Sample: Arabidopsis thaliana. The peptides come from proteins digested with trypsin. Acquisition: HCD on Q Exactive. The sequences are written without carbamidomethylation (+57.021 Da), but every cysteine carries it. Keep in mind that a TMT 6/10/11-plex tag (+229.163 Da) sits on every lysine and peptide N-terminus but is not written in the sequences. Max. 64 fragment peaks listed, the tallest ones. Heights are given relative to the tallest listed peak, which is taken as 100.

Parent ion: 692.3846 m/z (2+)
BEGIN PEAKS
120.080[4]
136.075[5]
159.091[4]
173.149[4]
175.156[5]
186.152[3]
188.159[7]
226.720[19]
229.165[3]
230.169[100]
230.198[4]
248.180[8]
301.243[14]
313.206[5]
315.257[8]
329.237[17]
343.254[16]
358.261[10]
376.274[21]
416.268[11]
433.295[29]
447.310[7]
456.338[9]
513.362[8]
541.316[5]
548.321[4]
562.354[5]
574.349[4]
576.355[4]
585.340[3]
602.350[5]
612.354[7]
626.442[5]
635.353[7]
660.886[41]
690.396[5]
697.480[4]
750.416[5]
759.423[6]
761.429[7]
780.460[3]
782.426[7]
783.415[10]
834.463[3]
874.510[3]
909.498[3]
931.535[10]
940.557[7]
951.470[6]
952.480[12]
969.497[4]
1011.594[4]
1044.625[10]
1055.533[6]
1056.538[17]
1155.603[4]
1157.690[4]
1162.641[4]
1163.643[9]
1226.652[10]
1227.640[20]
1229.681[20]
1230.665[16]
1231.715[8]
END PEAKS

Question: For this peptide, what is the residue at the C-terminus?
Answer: Lysine (K).

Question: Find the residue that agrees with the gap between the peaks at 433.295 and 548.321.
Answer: Taking the difference yields 115.026, in agreement with aspartate (D), residue mass 115.027.

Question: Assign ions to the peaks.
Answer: immonium F 120.08, immonium W 159.09, cleaved tag 230.17, a1 301.24, b1 329.24, y1-H2O 358.26, y1 376.27, b2 416.27, y2 433.30, y3 548.32, a3 574.35, b3 602.35, y4 635.35, y5 782.43, b6 951.47, y7 1055.53

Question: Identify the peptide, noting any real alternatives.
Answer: VSWFSDGK, near certain